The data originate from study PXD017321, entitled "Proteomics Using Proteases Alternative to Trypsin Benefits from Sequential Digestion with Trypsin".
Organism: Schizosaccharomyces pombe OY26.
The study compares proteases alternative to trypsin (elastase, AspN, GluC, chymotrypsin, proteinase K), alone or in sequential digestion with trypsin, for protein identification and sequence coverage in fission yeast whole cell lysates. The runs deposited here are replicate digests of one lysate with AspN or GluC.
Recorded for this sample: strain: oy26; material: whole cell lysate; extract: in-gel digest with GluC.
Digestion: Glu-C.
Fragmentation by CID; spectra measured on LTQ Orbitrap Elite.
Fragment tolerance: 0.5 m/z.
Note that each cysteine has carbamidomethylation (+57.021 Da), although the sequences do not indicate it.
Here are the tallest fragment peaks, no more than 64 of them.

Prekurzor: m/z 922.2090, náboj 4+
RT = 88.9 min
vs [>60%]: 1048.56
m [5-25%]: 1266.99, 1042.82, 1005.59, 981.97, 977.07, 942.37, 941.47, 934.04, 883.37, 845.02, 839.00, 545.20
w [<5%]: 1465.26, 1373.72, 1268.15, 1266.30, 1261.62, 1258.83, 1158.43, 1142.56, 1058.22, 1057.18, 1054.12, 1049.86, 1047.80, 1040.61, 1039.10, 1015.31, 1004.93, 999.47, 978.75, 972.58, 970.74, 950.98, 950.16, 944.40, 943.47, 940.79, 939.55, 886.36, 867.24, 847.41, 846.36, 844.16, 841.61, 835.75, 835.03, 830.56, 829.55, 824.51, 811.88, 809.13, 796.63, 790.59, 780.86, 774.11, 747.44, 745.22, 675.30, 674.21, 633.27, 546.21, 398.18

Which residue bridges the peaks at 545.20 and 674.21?
With a residue mass of 129.04, glutamate (E) matches the gap of 129.01.

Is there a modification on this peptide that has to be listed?
Nope.

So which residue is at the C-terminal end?
Glutamate, symbol E.

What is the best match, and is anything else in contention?
* TIPDKQLAAVFHTHGGPENVKFEEVPVAEPGQDE (0.99)

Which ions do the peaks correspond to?
545.20 y5, 546.21 y5 iso1, 674.21 y6, 675.30 y6 iso1, 844.16 y8, 941.47 y9, 942.37 y9 iso1, 1057.18 b20^2

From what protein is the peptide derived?
Alcohol dehydrogenase (adh1, P00332), residues 2 to 35.

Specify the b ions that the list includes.
b20.